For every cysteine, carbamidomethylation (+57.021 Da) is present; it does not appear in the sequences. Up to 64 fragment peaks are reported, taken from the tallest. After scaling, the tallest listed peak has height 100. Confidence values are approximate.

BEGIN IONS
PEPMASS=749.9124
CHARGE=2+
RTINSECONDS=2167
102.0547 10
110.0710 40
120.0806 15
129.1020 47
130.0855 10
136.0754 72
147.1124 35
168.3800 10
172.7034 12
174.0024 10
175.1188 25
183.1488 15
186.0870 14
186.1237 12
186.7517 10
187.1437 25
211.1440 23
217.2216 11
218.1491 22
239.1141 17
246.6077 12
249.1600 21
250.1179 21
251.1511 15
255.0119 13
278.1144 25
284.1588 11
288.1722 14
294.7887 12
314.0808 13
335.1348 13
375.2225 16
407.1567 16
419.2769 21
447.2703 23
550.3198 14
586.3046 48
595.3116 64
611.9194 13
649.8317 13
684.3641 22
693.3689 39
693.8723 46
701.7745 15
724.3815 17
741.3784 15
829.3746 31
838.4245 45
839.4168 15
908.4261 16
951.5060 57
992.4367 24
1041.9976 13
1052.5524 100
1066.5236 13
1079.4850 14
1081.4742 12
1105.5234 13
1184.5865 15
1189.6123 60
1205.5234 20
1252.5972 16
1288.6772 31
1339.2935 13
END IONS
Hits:
- IPVHTLNAAYMIR, probability 0.99
Mods: none
Formula: C68H111N19O17S
Calculated monoisotopic mass: 1497.8126 Da
Precursor error: -1.6 ppm
Share of listed intensity explained: 52%
Backbone bonds with an ion: 8 of 12
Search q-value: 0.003
Order not fixed by the main ion series: A8-I12
Interpreted peaks:
| m/z | ion |
|---|---|
| 1052.5524 | y9 |
| 136.0754 | imm. Y |
| 595.3116 | y10^2+ |
| 1189.6123 | y10 |
| 951.5060 | y8 |
| 586.3046 | y10-H2O^2+ |
| 693.8723 | y12^2+ isotope |
| 838.4245 | y7 |
| 110.0710 | imm. H |
| 693.3689 | y12^2+ |
| 1288.6772 | y11 |
| 175.1188 | y1 |
| 447.2703 | b4 |
| 211.1440 | b2 |
| 684.3641 | y12-H2O^2+ |
| 419.2769 | a4 |
| 724.3815 | y6 |
| 239.1141 | HT internal |
| 183.1488 | a2 |
| 186.0870 | NA internal |

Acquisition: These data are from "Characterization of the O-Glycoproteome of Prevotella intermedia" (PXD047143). Sample: Prevotella intermedia ATCC 25611 = DSM 20706. Conditions of this sample: strain: ATCC 25611. The digestion used trypsin. Recorded on Orbitrap Fusion Lumos.